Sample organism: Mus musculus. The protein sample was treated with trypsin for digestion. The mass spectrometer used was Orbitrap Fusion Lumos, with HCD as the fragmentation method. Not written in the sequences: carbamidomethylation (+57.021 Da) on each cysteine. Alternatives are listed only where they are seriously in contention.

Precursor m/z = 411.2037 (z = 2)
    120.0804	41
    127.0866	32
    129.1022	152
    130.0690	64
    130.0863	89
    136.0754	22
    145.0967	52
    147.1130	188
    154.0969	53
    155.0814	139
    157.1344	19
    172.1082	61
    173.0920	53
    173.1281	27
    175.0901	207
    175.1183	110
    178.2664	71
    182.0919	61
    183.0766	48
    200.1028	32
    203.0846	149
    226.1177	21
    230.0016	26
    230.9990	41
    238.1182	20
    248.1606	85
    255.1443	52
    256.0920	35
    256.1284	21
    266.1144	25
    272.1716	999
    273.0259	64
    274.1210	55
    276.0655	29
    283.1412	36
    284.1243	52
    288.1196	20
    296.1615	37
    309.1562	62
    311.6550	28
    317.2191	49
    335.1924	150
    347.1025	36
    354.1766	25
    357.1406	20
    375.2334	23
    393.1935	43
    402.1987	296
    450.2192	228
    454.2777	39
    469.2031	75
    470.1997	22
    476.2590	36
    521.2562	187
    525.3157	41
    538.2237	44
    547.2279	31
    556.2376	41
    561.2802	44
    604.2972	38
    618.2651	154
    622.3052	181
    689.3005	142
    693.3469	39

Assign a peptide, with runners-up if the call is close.
QATADSTK 99%

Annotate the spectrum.
129.1022: y1-H2O; 130.0863: y1-NH3; 147.1130: y1; 172.1082: a2; 182.0919: b2-H2O; 183.0766: b2-NH3; 200.1028: b2; 248.1606: y2; 283.1412: b3-H2O; 284.1243: b3-NH3; 288.1196: internal TAD; 311.6550: y6++; 335.1924: y3; 354.1766: b4-H2O; 402.1987: precursor-H2O++; 450.2192: y4; 469.2031: b5-H2O; 521.2562: y5; 556.2376: b6-H2O; 604.2972: y6-H2O; 622.3052: y6; 693.3469: y7

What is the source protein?
Reticulon (Rtn1, A3QM89), residues 47 to 54.